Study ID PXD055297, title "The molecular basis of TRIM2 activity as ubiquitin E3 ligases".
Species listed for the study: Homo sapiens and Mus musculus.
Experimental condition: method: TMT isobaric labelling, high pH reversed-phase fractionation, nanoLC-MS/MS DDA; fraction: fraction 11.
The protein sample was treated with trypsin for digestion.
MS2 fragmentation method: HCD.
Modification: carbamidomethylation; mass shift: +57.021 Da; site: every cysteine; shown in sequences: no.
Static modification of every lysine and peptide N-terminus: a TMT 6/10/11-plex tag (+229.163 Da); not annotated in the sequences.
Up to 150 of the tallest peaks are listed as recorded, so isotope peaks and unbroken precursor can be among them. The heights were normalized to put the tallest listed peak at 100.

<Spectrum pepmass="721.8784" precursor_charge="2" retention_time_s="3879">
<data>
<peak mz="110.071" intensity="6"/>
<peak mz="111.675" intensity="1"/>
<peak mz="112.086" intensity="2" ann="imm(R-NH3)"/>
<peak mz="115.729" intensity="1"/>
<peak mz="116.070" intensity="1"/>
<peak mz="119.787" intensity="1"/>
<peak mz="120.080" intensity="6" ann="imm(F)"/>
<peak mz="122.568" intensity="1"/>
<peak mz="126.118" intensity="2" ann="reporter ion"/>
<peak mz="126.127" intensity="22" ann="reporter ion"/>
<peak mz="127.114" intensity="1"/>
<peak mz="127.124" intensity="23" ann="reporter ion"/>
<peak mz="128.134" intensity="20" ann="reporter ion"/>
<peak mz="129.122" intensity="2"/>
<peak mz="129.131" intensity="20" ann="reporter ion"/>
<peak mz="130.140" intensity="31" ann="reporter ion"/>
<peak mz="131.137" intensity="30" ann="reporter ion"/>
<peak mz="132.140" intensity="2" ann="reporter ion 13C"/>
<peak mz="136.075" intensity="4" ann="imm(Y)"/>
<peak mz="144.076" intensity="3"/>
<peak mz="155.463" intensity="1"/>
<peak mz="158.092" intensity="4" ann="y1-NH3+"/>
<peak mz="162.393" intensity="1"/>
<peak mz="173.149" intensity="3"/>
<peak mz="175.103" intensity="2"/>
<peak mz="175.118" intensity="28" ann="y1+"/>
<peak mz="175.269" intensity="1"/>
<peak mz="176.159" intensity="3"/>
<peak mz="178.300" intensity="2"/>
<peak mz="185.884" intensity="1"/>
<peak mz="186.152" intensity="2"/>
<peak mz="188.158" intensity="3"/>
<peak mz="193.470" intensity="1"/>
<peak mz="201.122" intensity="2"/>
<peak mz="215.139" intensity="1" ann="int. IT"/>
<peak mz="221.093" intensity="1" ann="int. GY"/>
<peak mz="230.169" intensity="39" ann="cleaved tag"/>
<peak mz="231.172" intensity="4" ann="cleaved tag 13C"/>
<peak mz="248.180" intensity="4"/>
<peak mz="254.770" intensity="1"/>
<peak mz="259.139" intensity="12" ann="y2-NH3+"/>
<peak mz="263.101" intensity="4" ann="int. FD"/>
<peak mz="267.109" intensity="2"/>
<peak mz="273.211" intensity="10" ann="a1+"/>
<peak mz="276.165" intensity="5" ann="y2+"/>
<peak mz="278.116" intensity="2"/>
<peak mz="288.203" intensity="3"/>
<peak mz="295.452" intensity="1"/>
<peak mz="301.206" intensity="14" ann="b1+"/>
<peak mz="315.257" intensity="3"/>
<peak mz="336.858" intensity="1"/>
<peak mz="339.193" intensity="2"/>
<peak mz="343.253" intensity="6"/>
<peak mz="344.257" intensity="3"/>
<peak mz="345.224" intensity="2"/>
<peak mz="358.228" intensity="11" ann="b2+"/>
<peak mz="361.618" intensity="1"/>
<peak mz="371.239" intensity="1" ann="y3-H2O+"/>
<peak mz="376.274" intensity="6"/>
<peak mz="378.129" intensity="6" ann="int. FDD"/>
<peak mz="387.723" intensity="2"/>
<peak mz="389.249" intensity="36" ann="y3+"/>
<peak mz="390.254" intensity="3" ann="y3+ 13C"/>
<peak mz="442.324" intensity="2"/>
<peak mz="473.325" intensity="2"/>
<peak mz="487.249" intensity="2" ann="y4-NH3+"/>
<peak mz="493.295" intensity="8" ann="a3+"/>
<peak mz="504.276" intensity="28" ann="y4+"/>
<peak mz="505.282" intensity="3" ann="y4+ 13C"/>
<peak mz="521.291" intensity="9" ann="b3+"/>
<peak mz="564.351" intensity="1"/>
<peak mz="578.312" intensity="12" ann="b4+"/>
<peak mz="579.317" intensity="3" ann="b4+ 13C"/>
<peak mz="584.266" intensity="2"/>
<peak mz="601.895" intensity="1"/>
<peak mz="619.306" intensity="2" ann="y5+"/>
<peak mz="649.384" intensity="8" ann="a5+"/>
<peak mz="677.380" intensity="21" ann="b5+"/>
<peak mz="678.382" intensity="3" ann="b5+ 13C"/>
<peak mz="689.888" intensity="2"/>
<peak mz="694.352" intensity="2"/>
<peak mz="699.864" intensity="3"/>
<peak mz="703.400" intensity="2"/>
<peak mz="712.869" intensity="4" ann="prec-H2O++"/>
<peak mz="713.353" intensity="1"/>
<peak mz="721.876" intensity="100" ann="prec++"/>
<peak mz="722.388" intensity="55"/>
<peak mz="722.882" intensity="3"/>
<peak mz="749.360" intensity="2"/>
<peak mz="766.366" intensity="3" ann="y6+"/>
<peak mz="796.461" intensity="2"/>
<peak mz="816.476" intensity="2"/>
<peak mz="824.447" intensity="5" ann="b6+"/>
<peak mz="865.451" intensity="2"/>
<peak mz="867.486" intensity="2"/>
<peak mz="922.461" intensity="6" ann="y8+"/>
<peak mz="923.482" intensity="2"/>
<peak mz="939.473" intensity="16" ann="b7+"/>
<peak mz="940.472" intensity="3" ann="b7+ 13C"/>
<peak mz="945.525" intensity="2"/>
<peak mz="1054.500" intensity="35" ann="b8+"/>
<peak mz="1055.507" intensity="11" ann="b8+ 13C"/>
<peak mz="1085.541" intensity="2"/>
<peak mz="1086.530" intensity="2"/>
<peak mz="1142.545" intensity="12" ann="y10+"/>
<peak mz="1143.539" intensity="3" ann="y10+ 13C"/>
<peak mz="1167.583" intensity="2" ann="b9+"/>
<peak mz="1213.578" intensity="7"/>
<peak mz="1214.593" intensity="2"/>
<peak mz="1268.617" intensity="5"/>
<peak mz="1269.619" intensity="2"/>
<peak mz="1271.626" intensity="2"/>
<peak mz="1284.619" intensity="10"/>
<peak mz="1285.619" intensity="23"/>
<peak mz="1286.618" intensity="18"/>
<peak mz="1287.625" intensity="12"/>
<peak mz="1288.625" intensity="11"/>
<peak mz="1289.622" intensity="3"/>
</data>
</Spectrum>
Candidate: AGYGVFDDITR
How sure: secure, 99%
Not ruled out: none
Modified residues: only the fixed ones
Theoretical neutral mass: 1441.7404 Da
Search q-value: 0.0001
Observed mass: 1441.742 Da
Order not fixed by the main ion series: none